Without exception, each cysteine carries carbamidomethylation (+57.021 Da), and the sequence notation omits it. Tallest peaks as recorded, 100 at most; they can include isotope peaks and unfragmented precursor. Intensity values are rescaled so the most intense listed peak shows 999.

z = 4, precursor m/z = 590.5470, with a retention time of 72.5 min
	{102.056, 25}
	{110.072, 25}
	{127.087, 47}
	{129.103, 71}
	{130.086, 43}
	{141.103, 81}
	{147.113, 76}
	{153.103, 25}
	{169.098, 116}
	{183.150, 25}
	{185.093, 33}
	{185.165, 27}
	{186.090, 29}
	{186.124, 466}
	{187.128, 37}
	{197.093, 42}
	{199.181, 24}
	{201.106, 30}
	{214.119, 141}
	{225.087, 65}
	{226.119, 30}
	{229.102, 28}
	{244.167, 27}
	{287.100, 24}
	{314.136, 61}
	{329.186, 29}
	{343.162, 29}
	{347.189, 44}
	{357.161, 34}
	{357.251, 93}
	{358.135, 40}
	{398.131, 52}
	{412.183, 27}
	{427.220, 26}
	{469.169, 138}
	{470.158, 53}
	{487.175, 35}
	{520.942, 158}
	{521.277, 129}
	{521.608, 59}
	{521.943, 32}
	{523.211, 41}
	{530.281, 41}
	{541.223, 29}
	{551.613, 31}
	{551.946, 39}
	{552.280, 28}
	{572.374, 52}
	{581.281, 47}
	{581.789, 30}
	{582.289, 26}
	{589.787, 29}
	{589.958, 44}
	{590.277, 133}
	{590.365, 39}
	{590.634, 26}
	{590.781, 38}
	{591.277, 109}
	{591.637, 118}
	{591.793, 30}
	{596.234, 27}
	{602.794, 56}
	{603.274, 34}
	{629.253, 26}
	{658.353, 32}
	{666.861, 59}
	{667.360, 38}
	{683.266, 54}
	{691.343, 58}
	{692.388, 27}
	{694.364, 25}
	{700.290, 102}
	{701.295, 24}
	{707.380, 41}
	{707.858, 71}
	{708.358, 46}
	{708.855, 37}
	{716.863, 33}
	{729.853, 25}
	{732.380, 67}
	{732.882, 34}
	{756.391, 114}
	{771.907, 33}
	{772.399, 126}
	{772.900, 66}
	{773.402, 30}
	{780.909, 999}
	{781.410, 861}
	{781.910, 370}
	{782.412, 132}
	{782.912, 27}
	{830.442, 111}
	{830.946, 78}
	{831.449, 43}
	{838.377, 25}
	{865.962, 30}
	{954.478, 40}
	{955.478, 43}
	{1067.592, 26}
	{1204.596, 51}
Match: NVEGDNAVPMQHNNRPTQPLK - 99%
Mass error: +3.8 ppm; Cleavages seen: 10 of 20; Order not fixed by the main ion series: N1-V2, G4-N6, Q11-H12, N13-Q18, P19-L20
Fragment ions:
ion	m/z
Imm-E	102.06
Imm-H	110.07
y1-H2O	129.10
y1-NH3	130.09
y1	147.11
int. NA	186.09
a2	186.12
a2 iso1	187.13
b2-NH3	197.09
int. PM-CO	201.11
b2	214.12
int. QP	226.12
int. PM	229.10
int. GDN	287.10
b3	343.16
int. PMQ	357.16
y3	357.25
int. GDNA	358.14
y13+++	520.94
y13+++ iso1	521.28
y13+++ iso2	521.61
y13+++ iso3	521.94
b6	629.25
y11-NH3++	658.35
y11++	666.86
y11++ iso1	667.36
b7-NH3	683.27
b7	700.29
b7 iso1	701.30
y12++	732.38
y12++ iso1	732.88
y13-H2O++	771.91
y13-NH3++	772.40
y13-NH3++ iso1	772.90
y13-NH3++ iso2	773.40
y13++	780.91
y13++ iso1	781.41
y13++ iso2	781.91
y13++ iso3	782.41
y14++	830.44
y14++ iso1	830.95
y14++ iso2	831.45
y15++	865.96
y9	1067.59

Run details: Origin (species): Homo sapiens. Recorded for this sample: material: colorectal tissue, microdissected cells (FFPE); clinical group: normal mucosa. Which fragmentation method? HCD.